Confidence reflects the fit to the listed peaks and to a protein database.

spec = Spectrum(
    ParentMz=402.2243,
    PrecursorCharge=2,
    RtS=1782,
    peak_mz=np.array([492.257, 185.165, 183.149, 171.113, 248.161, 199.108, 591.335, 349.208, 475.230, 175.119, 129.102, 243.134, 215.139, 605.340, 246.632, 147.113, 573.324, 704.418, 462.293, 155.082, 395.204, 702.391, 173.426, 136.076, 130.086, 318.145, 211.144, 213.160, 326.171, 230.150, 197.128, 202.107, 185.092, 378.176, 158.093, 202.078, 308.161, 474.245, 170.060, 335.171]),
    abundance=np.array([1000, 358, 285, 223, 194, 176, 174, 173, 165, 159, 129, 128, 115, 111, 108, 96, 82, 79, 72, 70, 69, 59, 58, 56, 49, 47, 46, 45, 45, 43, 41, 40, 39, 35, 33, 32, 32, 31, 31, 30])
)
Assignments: Imm-Y = 136.08; internal PG = 155.08; y1-17 = 158.09; a2 = 171.11; y1 = 175.12; internal PI-28 = 183.15; b2 = 199.11; internal PI = 211.14; y4^2 = 246.63; internal PGY = 318.15; y3-17 = 378.18; y3 = 395.20; y4-18 = 474.25; y4-17 = 475.23; y4 = 492.26; y5 = 605.34; y6 = 702.39
Potential peptides:
- TPIPGYR - 0.99
Theoretical neutral mass: 802.4337 Da; Error: +0.4 ppm; Bonds covered: 5 of 6; Protein match: Alpha-1,4 glucan phosphorylase (pygma, A0A1S3L2W8); Protein's organism: Salmo salar; Cleavage: one end was not made by the enzyme; Order taken from the database: G5-Y6

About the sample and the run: The protease here was trypsin. How were the spectra acquired? On Orbitrap Fusion, using HCD.